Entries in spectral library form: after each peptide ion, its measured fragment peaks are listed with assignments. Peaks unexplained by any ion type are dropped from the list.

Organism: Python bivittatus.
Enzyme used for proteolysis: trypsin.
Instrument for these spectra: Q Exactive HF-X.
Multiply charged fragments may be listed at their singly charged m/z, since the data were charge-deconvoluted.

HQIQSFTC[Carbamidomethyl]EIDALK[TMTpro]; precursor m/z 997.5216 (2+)
110.072	845	imm H
248.114	125	b2-H2O
249.098	371	b2-NH3
266.125	982	b2
305.215	377	cleaved tag
361.198	400	b3-H2O
379.209	383	b3
451.320	999	y1
507.268	240	b4
564.404	316	y2
594.300	113	b5
635.441	644	y3
723.356	77	b6-H2O
750.469	471	y4
863.552	212	y5
1152.624	221	y7
1253.676	342	y8
1359.597	160	b11
1400.739	138	y9
1487.773	328	y10
1615.827	164	y11
How sure: 0.99

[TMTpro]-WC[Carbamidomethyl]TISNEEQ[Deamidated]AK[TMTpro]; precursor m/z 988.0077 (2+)
305.215	150	cleaved tag
451.320	242	y1
463.298	72	a1
491.294	162	b1
522.357	115	y2
623.330	29	a2
651.325	76	b2
651.400	66	y3
752.372	127	b3
780.442	77	y4
837.461	36	a4
847.447	25	b4-H2O
865.456	147	b4
909.483	59	y5
1023.529	61	y6
1066.532	52	b6
1110.561	197	y7
1195.575	65	b7
1223.647	40	y8
1324.703	27	y9
1453.656	88	b9
1484.722	90	y10
1524.699	73	b10
1975.010	999	precursor
How sure: 0.99

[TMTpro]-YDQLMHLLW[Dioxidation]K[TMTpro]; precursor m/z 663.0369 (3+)
110.072	999	imm H
136.076	20	imm Y
199.180	26	int. LL-CO
223.155	77	int. HL-CO
227.176	17	int. LL
241.112	45	int. MH-CO
244.093	16	int. DQ
251.150	103	int. HL
269.107	58	int. MH
305.214	72	cleaved tag
364.234	19	int. HLL
382.191	47	int. LMH
451.320	247	y1
468.278	54	b1
583.305	231	b2
652.363	114	y2-NH3
669.389	310	y2
683.368	37	a3
711.363	565	b3
782.473	528	y3
796.452	84	a4
824.447	676	b4
895.557	291	y4
927.492	62	a5
955.488	844	b5
1032.616	218	y5
1064.552	123	a6
1092.547	387	b6
1163.664	45	y6
1177.636	55	a7
1205.631	125	b7
1318.716	45	b8
1536.781	20	b9
1987.092	183	precursor
How sure: 0.90